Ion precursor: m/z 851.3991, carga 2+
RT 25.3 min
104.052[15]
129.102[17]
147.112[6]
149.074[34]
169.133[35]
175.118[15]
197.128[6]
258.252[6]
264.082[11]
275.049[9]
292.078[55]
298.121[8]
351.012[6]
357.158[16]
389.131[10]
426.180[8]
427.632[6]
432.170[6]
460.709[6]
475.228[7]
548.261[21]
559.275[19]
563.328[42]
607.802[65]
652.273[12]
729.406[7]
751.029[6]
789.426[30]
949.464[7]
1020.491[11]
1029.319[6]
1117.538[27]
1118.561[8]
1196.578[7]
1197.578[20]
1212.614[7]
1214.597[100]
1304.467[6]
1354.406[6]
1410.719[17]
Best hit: MC(cam)PVPPAC(cam)PEPKYR [very high]
Mods: carbamidomethylation on C2 and carbamidomethylation on C8
Monoisotopic mass: 1700.7837 Da
Share of listed intensity explained: 75%
Interpreted peaks: 175.12 y1; 563.33 y4; 789.43 y6; 475.23 y7++; 1020.49 y8; 1117.54 y9; 559.28 y9++; 1214.60 y10; 607.80 y10++; 1410.72 y12; 292.08 b2; 389.13 b3; 1196.58 y10-H2O; 1197.58 y10-NH3; 264.08 a2; 169.13 internal PV-CO; 197.13 internal PV; 357.16 internal C(cam)PV; 426.18 internal PPAC(cam); 652.27 internal PPAC(cam)PE; 104.05 immonium M

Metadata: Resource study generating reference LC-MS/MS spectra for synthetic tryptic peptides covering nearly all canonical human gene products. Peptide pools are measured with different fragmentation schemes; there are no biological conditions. Recorded for this sample: run type: standard. Dissociation method: HCD. Material: synthetic peptides.